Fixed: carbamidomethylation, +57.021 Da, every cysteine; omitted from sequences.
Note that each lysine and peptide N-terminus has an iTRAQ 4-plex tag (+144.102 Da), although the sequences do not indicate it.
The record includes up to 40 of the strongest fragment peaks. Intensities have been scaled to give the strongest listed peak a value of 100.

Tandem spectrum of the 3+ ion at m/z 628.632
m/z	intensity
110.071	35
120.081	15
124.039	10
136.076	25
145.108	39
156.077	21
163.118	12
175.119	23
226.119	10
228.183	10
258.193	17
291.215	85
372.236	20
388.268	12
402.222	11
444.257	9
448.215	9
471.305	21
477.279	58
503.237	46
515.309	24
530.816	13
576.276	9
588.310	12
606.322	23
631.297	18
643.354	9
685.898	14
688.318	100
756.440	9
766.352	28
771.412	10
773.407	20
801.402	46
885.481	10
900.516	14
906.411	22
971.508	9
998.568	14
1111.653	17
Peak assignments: {"y_1": 291.215, "y_3": 477.279, "y_4": 606.322, "y_5": 766.352, "b_3": 503.237, "b_4": 631.297, "b_5": 688.318, "b_6": 801.402, "b_8": 971.508, "y_4-H2O": 588.310, "y_7-CH4SO": 906.411, "a_6": 773.407, "cleaved tag": 145.108}
Top candidate: GWDQGLLGM[+15.9949]CEGEK
Confidence in the match: confident
Cleavages seen: 9 of 13; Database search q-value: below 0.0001; Protein match: Peptidyl-prolyl cis-trans isomerase FKBP2 (Fkbp2, P45878); Organism: Mus musculus; Observed mass: 1882.874 Da

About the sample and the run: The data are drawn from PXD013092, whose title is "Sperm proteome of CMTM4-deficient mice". Species: Mus musculus. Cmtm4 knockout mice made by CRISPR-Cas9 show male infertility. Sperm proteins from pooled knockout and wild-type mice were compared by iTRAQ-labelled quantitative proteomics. The sample: material: sperm; itraq mix: Cmtm4 knockout and wild type. Enzymatic digestion was performed using trypsin. Recorded on Q Exactive.